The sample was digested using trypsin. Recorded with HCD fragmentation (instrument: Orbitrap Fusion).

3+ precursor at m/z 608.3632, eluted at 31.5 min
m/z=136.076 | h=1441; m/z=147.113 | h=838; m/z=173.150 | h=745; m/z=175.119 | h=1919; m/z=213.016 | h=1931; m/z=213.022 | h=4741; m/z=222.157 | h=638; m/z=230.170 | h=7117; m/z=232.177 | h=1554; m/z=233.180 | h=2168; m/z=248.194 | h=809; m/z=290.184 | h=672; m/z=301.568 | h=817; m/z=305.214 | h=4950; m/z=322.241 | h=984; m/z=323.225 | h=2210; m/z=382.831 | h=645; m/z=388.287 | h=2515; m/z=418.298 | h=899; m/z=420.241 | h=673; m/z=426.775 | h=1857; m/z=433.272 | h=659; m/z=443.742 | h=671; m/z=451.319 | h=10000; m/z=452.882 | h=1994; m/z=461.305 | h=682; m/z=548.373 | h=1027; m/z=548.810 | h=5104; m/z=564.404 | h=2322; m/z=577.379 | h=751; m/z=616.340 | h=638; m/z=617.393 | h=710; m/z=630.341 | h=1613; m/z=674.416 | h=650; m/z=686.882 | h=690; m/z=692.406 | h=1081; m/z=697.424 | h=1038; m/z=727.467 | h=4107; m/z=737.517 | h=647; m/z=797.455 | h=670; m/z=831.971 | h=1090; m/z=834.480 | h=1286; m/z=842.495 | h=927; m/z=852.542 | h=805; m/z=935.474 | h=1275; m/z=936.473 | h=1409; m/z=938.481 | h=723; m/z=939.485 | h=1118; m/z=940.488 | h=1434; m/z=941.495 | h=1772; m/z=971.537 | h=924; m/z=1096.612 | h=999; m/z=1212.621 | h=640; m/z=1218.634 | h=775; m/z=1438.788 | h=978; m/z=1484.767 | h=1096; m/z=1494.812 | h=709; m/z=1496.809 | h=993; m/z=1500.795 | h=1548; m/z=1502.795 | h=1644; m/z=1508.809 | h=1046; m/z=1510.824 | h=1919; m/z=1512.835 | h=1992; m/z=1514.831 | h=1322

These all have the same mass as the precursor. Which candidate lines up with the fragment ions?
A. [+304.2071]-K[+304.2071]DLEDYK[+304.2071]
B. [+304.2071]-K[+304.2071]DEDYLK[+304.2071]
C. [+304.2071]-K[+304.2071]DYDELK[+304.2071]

The answer is B. The b and y ion matches total 6 for A, 12 for B and 8 for C.

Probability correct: 99%
Interpreted peaks: 451.32 y1 +K[+304.2071], 564.40 y2 +L, 727.47 y3 +Y, 842.50 y4 +D, 971.54 y5 +E, 737.52 b1 +[+304.2071]-K[+304.2071], 852.54 b2 +D, 426.78 b2(2+), 1096.61 b4 +ED, 548.81 b4(2+), 630.34 b5(2+) +Y, 686.88 b6(2+) +L, 136.08 imm(Y), 305.21 tag ion